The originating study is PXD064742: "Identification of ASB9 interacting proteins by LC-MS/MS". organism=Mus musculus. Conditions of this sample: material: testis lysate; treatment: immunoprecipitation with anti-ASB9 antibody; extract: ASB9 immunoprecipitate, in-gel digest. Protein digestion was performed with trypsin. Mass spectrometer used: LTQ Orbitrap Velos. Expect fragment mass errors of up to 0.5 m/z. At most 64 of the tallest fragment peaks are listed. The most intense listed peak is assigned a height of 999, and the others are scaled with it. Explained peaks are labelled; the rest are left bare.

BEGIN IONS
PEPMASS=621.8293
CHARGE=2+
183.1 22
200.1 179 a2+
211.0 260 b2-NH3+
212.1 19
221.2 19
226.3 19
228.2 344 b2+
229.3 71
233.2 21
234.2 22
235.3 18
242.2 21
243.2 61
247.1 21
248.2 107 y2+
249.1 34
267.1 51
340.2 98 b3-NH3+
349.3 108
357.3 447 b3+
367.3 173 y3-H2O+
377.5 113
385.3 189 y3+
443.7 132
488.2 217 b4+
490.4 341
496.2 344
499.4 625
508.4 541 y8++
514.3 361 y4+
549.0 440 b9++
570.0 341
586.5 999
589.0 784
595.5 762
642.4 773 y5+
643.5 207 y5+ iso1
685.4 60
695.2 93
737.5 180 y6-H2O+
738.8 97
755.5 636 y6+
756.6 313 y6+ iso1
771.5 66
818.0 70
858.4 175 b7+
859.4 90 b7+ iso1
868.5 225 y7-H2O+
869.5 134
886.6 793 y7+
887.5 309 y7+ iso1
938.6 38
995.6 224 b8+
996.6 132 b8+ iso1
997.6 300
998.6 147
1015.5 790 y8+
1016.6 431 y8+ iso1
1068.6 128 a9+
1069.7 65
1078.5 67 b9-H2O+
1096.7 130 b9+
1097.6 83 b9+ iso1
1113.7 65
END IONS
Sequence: NLEMIKEHTK
Estimated confidence: 99%
Chemical formula: C53H91N15O17S
Monoisotopic mass: 1241.6438 Da
Explained intensity: 60%
Protein: Steroid 17-alpha-hydroxylase/17,20 lyase (Cyp17a1, P27786)
Residues: 227-236
Organism: Mus musculus
Residues the ladder does not order: N1-L2